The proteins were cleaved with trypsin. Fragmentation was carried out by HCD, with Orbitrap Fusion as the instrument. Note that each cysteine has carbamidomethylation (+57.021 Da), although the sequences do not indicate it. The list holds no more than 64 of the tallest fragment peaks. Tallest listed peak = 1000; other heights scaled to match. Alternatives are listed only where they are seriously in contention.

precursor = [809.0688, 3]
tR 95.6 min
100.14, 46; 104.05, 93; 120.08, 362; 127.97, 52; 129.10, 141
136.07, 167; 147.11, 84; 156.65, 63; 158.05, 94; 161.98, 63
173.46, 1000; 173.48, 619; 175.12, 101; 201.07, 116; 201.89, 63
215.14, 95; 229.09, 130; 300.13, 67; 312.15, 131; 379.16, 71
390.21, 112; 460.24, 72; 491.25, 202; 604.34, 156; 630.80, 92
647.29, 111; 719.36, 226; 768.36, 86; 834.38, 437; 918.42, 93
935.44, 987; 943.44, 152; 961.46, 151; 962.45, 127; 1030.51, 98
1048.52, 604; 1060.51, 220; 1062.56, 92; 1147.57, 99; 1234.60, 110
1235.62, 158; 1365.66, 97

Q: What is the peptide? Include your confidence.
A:
  ESLSKPGDFVMSVLTDDLTSAGR, probability 99%

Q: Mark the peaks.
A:
| m/z | ion |
|---|---|
| 104.05 | M immonium |
| 120.08 | F immonium |
| 175.12 | y1 |
| 215.14 | internal-LT |
| 312.15 | b3-18 |
| 390.21 | y4 |
| 491.25 | y5 |
| 604.34 | y6 |
| 630.80 | b12-18^2+ |
| 719.36 | y7 |
| 834.38 | y8 |
| 918.42 | y9-17 |
| 935.44 | y9 |
| 943.44 | b9-18 |
| 961.46 | b9 |
| 1030.51 | y10-18 |
| 1048.52 | y10 |
| 1060.51 | b10 |
| 1147.57 | y11 |
| 1234.60 | y12 |
| 1365.66 | y13 |

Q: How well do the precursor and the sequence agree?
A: The deviation from the calculated m/z of 809.0687 is +0.1 ppm.

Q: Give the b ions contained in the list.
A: b9 and b10.

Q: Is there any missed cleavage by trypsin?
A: None present.

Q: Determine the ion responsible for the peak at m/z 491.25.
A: The ion observed at m/z 491.25 is y5. It represents the last 5 residues (TSAGR), charge 1+.